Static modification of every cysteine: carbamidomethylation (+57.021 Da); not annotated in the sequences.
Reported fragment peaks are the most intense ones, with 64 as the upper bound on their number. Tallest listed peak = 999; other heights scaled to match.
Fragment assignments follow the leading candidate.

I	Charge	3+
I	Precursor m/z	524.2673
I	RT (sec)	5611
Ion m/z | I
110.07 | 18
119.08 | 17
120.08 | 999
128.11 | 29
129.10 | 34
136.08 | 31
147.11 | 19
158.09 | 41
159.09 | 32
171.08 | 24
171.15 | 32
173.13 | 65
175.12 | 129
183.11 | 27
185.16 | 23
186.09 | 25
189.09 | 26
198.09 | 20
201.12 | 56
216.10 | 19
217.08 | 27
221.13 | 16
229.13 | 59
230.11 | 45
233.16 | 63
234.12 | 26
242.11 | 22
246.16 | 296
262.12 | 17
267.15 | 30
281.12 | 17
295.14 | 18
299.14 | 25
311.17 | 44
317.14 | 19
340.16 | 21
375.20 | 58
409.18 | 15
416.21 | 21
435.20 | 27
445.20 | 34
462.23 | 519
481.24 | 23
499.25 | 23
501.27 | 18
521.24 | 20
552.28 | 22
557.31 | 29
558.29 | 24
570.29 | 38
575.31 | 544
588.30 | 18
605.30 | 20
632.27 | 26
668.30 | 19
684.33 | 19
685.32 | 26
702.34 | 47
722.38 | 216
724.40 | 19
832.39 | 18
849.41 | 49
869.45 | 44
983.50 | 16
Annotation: y1 +R at 175.12, y2 +A at 246.16, y3 +E at 375.20, y4 +S at 462.23, y5 +I at 575.31, y6 +F at 722.38, y7 +F at 869.45, y8 +N at 983.50, b2 +VT at 201.12, b4 +QS at 416.21, b6 +TA at 588.30, b7 +N at 702.34, b8 +F at 849.41, y1-NH3 at 158.09, y2-NH3 at 229.13, y4-NH3 at 445.20, y5-H2O at 557.31, y5-NH3 at 558.29, b2-H2O at 183.11, b3-H2O at 311.17, b5-H2O at 499.25, b6-H2O at 570.29, b7-H2O at 684.33, b7-NH3 at 685.32, a2 at 173.13, ST-H2O internal at 171.08, AN internal at 186.09, ST internal at 189.09, QS-H2O internal at 198.09, QS internal at 216.10, SE internal at 217.08, TQ internal at 230.11, NF-CO internal at 234.12, NF internal at 262.12, FF-CO internal at 267.15, FF internal at 295.14, TQS-H2O internal at 299.14, TQS internal at 317.14, NFF internal at 409.18, Imm-F at 120.08
Call: VTQSTANFFISEAR - very high
Modifications: none; Elemental formula: C69H107N19O23; Precursor error: +0.9 ppm; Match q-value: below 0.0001; Neutral mass: 1569.780 Da

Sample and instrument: Organism(s): Glycine max. Experimental condition: material: leaf; setting: growth chamber, vermiculite; time: 28 days after planting. Protease for the digest: trypsin. The spectra were recorded on Q Exactive HF.